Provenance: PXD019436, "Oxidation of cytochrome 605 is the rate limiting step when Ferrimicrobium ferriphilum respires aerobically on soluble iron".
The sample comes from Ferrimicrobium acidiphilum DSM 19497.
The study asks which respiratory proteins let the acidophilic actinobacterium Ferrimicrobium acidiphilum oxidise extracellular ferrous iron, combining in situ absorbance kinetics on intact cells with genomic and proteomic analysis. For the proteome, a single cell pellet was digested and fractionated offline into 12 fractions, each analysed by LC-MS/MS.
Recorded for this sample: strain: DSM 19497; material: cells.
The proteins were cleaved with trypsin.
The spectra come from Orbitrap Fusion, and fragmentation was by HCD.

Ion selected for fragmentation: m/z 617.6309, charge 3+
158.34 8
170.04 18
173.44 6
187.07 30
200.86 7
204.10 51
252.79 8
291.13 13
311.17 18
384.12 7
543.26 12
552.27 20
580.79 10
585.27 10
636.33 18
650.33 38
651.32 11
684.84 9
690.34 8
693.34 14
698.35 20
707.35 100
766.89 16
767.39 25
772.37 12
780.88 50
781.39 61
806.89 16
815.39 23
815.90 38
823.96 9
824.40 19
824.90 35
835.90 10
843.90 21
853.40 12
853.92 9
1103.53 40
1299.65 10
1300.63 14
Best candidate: LDQGGHLTHGSPVNFSGQ (probable)
Modifications: none; Theoretical neutral mass: 1849.8707 Da; Source protein: Serine hydroxymethyltransferase (glyA, A0A0D8FYN4); Residues: 120-137; Precursor neutral mass: 1849.871 Da; Peptide ends: one end was not made by the enzyme; Order not fixed by the main ion series: L1-S11, P12-V13, G17-Q18
Fragment matches: 707.35 (b14++), 781.39 (b15++ isotope), 204.10 (y2+), 780.88 (b15++), 1103.53 (b11+), 815.90 (b16-H2O++ isotope), 650.33 (b13++), 824.90 (b16++ isotope), 187.07 (y2-NH3+), 815.39 (b16-H2O++), 698.35 (b14-H2O++), 552.27 (b11++), 824.40 (b16++), 311.17 (int(PVN)), 291.13 (y3+), 772.37 (b15-NH3++), 1299.65 (b13+)